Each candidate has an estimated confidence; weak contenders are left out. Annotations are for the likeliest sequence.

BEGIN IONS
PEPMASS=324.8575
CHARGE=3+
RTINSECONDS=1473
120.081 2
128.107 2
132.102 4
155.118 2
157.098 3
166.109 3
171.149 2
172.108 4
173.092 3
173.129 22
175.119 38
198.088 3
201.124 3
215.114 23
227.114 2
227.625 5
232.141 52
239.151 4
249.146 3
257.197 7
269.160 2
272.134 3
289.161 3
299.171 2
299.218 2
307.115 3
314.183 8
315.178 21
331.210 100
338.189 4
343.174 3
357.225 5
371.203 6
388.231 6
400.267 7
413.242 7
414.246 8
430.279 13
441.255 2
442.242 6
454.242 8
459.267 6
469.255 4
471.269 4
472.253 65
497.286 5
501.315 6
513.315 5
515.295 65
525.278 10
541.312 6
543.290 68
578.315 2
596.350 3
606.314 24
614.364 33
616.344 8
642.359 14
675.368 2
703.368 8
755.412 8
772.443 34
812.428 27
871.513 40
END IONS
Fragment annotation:
y1 175.12
y2 232.14
y3 331.21
y3²⁺ 166.11
y4 430.28
y5 501.32
y6 616.34
y7 772.44
y8 871.51
b2 201.12
b3 357.23
b4 472.25
b5 543.29
b6 642.36
y2-NH3 215.11
y3-NH3 314.18
y7-NH3 755.41
b4-H2O 454.24
b4-H2O²⁺ 227.63
b5-H2O 525.28
a2 173.13
a5 515.30
a6 614.36
internal-VG 157.10
internal-RD 272.13
internal-RDA 343.17
internal-VRD 371.20
internal-VRDA 442.24
Match: TVRDAVVGR [99%]
Chemical formula: C40H73N15O13 | Theoretical neutral mass: 971.5512 Da | Precursor error: -0.6 ppm | Backbone bonds with an ion: 8 of 8 | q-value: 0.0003 | Taxon: Homo sapiens | Observed mass: 971.551 Da

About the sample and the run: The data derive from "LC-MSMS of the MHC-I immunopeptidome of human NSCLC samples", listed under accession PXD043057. Sample source (organism): Homo sapiens. Experimental condition: material: lung tumor tissue; clinical group: non-small cell lung carcinoma; extract: MHC class I immunoprecipitation (W6/32), eluted peptides. Peptides analyzed as is, no protease digest. Acquisition was done on orbitrap.